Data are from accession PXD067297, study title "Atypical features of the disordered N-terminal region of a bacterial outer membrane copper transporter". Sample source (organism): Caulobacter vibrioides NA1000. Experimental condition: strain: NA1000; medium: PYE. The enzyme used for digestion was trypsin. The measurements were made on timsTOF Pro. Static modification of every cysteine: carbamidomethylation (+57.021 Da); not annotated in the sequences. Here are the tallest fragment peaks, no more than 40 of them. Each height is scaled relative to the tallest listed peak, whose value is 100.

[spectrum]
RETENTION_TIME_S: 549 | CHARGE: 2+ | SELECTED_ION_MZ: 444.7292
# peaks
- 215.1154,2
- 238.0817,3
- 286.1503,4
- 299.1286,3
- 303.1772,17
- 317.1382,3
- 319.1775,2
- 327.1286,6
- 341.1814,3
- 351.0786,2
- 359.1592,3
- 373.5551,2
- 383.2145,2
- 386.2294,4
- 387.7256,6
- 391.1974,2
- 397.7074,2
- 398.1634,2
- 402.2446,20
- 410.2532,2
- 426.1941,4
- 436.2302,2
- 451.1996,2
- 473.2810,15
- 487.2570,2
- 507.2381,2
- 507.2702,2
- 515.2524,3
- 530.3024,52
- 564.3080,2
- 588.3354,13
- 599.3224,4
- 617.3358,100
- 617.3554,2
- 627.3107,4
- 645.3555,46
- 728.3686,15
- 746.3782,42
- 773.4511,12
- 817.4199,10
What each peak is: 303.18 -> y3, 402.24 -> y4, 473.28 -> y5, 530.30 -> y6, 617.34 -> y7, 746.38 -> y8, 817.42 -> y9, 359.16 -> b4, 215.12 -> y2-NH3, 286.15 -> y3-NH3, 599.32 -> y7-H2O, 728.37 -> y8-H2O, 398.16 -> b5-H2O
Candidate peptides:
  AAESGAVAGR - high, 99%
PTMs: none
Molecular formula: C35H61N13O14
Calculated mass: 887.4461 Da
Precursor mass error: -2.5 ppm
Matched intensity: 67%
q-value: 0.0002
From protein: Arginine--tRNA ligase (argS, B8H4W0)
Organism: Caulobacter vibrioides
Precursor neutral mass: 887.444 Da
Residues the ladder does not order: A8-R10